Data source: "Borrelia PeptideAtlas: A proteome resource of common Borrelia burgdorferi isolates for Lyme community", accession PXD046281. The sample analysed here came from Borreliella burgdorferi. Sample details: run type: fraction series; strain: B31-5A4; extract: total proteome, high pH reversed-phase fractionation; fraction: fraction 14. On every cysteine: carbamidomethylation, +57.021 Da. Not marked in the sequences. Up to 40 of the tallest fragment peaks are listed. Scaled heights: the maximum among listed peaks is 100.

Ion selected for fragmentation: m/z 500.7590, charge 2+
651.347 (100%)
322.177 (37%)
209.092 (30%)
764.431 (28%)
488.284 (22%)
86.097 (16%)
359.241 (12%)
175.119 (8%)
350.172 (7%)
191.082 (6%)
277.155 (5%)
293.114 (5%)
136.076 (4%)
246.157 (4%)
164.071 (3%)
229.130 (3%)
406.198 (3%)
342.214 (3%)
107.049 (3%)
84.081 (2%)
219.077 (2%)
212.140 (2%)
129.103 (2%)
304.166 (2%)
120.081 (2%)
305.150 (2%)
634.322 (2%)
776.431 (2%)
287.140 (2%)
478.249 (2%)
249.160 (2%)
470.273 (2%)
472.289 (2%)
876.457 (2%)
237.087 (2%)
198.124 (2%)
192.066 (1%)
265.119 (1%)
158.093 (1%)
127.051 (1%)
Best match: [+42.0106]-AEAAQELAR
Match probability: 99%
Modifications: acetylation on the N-terminus
Calculated monoisotopic mass: 999.4985 Da
Cleavages seen: 4 of 8
Marked peaks:
mz,ion
86.10,immonium L/I
158.09,y1-NH3
175.12,y1
229.13,y2-NH3
246.16,y2
342.21,y3-NH3
359.24,y3
470.27,y4-H2O
488.28,y4